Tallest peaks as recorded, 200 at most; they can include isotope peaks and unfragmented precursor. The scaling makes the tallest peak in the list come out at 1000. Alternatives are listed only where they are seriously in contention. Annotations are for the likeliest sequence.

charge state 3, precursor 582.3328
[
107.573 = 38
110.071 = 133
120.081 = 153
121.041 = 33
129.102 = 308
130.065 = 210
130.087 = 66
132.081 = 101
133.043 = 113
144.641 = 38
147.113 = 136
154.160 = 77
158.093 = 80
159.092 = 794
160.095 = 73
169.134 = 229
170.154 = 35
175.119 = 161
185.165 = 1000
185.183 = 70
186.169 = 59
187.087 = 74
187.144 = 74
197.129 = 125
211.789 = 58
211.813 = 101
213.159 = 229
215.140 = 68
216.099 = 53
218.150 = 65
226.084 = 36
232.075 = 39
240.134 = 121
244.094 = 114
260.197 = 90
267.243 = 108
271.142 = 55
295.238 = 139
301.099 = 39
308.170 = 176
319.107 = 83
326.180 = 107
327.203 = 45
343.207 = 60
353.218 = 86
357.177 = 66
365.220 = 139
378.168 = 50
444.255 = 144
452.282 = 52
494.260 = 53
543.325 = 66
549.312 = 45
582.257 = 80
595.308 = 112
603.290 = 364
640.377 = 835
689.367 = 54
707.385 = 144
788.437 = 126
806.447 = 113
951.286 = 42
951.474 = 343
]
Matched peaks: 175.119 (y1 +R), 343.207 (y3 +PA), 444.255 (y4 +T), 543.325 (y5 +V), 640.377 (y6 +P), 308.170 (b3 +VAH), 549.312 (b6 +LGA), 707.385 (b8 +GT), 806.447 (b9 +V), 158.093 (y1-NH3), 326.180 (y3-NH3), 689.367 (b8-H2O), 788.437 (b9-H2O), 110.071 (imm. H), 159.092 (imm. W), 160.095 (imm. W 13C)
Best hit: VAHLGAGTVWIPVTPAR [0.99]
Modified residues: none
Calculated monoisotopic mass: 1743.9784 Da
Precursor mass error: -1.1 ppm
Intensity explained: 35%
Cleavages seen: 9 of 16
Observed mass: 1743.977 Da
Residues the ladder does not order: V1-H3, L4-A6, G7-T8, W10-I11, P15-A16

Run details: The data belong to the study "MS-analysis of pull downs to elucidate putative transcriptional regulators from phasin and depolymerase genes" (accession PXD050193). Taxon: Cupriavidus necator H16. Sample details: strain: Re2058/pCB113 (derived from H16); material: promoter pull-down eluate from crude protein extract; medium: mineral salts medium with canola oil and urea; treatment: promoter DNA pull-down. Protease: trypsin. MS/MS acquired on Q Exactive HF. Fragment peaks have been charge-reduced to 1+ wherever their charge could be determined.